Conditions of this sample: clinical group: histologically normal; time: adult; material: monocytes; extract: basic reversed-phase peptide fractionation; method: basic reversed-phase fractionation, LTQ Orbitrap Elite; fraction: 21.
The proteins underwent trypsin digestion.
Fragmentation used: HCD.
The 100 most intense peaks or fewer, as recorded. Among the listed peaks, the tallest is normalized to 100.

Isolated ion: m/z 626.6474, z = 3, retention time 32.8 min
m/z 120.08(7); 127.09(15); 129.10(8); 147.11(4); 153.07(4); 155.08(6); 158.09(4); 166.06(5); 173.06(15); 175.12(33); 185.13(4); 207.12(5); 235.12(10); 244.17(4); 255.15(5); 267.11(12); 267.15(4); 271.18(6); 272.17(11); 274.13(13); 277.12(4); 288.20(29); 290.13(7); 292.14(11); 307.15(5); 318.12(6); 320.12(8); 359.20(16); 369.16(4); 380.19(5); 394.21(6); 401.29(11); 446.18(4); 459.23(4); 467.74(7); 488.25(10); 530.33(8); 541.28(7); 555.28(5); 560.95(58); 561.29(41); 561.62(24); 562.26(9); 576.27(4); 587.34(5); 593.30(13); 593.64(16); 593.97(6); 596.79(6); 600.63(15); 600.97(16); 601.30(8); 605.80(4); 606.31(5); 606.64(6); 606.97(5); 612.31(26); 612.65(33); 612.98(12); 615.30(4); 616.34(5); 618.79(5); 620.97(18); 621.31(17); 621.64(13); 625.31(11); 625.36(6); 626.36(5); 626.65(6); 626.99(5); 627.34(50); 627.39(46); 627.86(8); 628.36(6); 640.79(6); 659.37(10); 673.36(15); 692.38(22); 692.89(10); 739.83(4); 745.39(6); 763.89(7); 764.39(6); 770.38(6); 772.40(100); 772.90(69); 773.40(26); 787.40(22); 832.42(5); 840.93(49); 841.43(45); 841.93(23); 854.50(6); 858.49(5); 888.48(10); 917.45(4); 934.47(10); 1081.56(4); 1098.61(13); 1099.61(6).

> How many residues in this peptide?
Number of residues: 15.

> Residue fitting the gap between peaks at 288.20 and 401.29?
For a gap of 113.09, the match is leucine or isoleucine (L/I), with residue mass 113.08.

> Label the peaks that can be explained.
y1 +R (175.12), y2 +L (288.20), y3 +L (401.29), y4 +E (530.33), y5 +E (659.37), y7 +TQ (888.48), y9 +PL (1098.61), y11(2+) +ER (692.38), y12(2+) +C(cam) (772.40), y13(2+) +H (840.93), y13(3+) (560.95), y14(3+) +P (593.30), y1-17 (158.09), y2-17 (271.18), y12-17(2+) (763.89), y13-17(2+) (832.42), a3 (307.15), parent-17(3+) (620.97), parent(3+) (626.65), C(cam)ER internal (446.18), y13(3+) 13C (561.29), y13(3+) 13C2 (561.62), y14(3+) 13C (593.64), y14(3+) 13C2 (593.97), parent-17(3+) 13C (621.31), parent-17(3+) 13C2 (621.64), y11(2+) 13C (692.89), y12-17(2+) 13C (764.39), y12(2+) 13C (772.90), y12(2+) 13C2 (773.40), y13(2+) 13C (841.43), y13(2+) 13C2 (841.93), y9 13C (1099.61)

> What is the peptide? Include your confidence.
(carb)-GPHC(cam)ERPLTQEELLR, 0.99